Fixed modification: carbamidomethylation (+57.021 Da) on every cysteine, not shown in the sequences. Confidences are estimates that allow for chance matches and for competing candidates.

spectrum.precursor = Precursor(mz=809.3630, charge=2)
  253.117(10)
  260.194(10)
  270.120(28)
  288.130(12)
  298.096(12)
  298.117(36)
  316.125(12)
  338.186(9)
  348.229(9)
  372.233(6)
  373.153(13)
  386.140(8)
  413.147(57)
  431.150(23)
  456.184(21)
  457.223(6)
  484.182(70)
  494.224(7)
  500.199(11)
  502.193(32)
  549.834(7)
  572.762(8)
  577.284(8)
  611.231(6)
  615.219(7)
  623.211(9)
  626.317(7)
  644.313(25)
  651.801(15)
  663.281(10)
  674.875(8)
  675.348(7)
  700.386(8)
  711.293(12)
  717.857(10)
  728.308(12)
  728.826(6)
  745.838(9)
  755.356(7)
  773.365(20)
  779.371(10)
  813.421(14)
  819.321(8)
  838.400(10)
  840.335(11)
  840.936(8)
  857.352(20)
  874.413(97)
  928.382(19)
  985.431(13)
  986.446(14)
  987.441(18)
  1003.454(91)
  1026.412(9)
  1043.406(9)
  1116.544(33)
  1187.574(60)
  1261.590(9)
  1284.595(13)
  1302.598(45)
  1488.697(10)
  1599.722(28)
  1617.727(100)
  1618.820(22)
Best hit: EWN(+0.98)ALETECHSLK [confident, 99%]
Modifications: deamidation on N3
Elemental formula: C69H104N18O25S
Precursor error: -1.6 ppm
Matched intensity: 64%
Bonds covered: 9 of 12
From protein: Sarcolemmal membrane-associated protein (SLMAP, Q14BN4)
Taxon: Homo sapiens
Observed mass: 1616.711 Da
Peak annotations: 260.194 y2 | 288.130 a2 | 298.096 int(CH) | 298.117 b2-H2O | 316.125 b2 | 373.153 int(WN(+0.98)A) | 413.147 b3-H2O | 431.150 b3 | 484.182 b4-H2O | 502.193 b4 | 626.317 y5-H2O | 644.313 y5 | 651.801 y11++ | 755.356 y6-H2O | 773.365 y6 | 874.413 y7 | 985.431 y8-H2O | 1003.454 y8 | 1116.544 y9 | 1187.574 y10 | 1284.595 y11-H2O | 1302.598 y11 | 1488.697 y12 | 1617.727 precursor

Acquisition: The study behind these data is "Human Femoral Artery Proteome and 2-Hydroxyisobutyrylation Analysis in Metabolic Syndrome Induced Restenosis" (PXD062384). Source organism: Homo sapiens. Proteins were digested with trypsin. Instrument: timsTOF Pro. Peaks come from MaxQuant's processed lists, in which most multiply charged fragments are given as 1+.